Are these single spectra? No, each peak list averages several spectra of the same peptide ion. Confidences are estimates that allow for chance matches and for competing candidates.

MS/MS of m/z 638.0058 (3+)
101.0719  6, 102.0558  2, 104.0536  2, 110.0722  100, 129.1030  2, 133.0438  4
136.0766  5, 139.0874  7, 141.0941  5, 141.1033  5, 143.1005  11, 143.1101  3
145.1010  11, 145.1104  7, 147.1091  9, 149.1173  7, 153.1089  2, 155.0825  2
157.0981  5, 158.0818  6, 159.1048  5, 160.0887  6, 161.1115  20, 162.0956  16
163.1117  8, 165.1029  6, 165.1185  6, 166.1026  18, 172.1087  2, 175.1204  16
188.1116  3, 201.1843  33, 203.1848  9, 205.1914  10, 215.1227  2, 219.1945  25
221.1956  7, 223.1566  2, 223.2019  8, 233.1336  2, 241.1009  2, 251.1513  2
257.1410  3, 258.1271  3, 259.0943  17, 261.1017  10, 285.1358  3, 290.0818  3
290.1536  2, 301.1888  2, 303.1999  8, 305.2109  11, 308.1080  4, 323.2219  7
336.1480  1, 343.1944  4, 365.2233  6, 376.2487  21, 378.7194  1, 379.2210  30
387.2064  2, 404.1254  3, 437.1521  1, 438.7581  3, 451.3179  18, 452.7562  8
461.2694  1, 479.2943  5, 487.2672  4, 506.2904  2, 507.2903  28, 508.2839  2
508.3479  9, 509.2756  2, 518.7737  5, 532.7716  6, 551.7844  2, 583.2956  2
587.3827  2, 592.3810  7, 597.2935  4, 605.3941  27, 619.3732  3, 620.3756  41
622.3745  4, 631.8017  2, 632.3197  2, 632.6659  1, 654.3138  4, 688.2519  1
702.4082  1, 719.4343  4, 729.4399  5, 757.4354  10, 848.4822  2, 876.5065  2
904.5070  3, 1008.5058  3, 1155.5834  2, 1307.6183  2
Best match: [iTRAQ8plex]-AMLHFC[Carbamidomethyl]ENPGK[iTRAQ8plex]
Certainty: 99%
Not ruled out: none
PTMs: an iTRAQ 8-plex tag on the N-terminus, carbamidomethylation on C6 and an iTRAQ 8-plex tag on K11 | Calculated mass: 1910.9956 Da | Matched intensity: 51% | Source protein: Aerobic respiration control protein ArcA (arcA, P0A9Q1) | Residues the ladder does not order: none
Fragment ions:
102.0558	imm E
104.0536	imm M
110.0722	imm H
133.0438	imm C(cam)
155.0825	internal-PG
223.1566	internal-LH-CO
251.1513	internal-LH
257.1410	internal-HF-CO
285.1358	internal-HF
290.0818	internal-C[Carbamidomethyl]E
303.1999	y3²⁺
305.2109	whole tag
308.1080	internal-FC[Carbamidomethyl]
376.2487	b1
379.2210	b4²⁺
404.1254	internal-C[Carbamidomethyl]EN
437.1521	internal-FC[Carbamidomethyl]E
451.3179	y1
452.7562	b5²⁺
479.2943	a2
507.2903	b2
508.3479	y2
532.7716	b6²⁺
587.3827	y3-H2O
592.3810	a3
597.2935	b7²⁺
605.3941	y3
620.3756	b3
654.3138	b8²⁺
702.4082	y4-NH3
719.4343	y4
729.4399	a4
757.4354	b4
848.4822	y5
876.5065	a5
904.5070	b5
1008.5058	y6
1155.5834	y7
1307.6183	b8

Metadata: In terms of species, the sample is from Escherichia coli. Fragmentation was carried out by HCD.